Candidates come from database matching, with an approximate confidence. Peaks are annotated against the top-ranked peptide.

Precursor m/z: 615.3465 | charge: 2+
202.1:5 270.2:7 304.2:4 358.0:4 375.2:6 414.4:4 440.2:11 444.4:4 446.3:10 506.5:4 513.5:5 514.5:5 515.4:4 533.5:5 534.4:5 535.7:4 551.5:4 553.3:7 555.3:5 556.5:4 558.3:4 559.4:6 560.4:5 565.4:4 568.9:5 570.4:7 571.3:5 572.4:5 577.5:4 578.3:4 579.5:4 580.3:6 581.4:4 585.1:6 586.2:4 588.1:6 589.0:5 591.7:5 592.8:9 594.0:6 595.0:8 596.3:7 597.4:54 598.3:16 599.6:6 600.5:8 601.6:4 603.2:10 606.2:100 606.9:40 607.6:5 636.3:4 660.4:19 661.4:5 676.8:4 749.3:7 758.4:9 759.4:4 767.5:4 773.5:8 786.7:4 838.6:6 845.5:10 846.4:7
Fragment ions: y3 375.2 | y4 446.3 | y5 559.4 | y6 660.4 | y7 773.5 | b5 570.4 | b4-NH3 440.2 | b5-NH3 553.3 | b7-NH3 767.5 | precursor-H2O++ 606.2 | y6 13C 661.4
Best hit: QQEALTLAISR
Reliability: secure, 99%
Close rivals: none close
Calculated mass: 1228.6776 Da
Precursor mass error: +0.7 ppm
Matched intensity: 33%
Backbone bonds with an ion: 5 of 10
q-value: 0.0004
Measured neutral mass: 1228.678 Da
Order taken from the database: Q1-A4, I9-R11

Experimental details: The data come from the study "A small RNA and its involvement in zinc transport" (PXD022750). Biological source: Haloferax volcanii. Sample details: strain: H66; genotype: wild type; material: cells; extract: cytosolic fraction; medium: Hv-Ca medium with uracil; time: exponential phase (OD650 0.6-0.74). The protease here was trypsin. Setup: LTQ Orbitrap Velos, CID. Fragment tolerance: 0.5 m/z.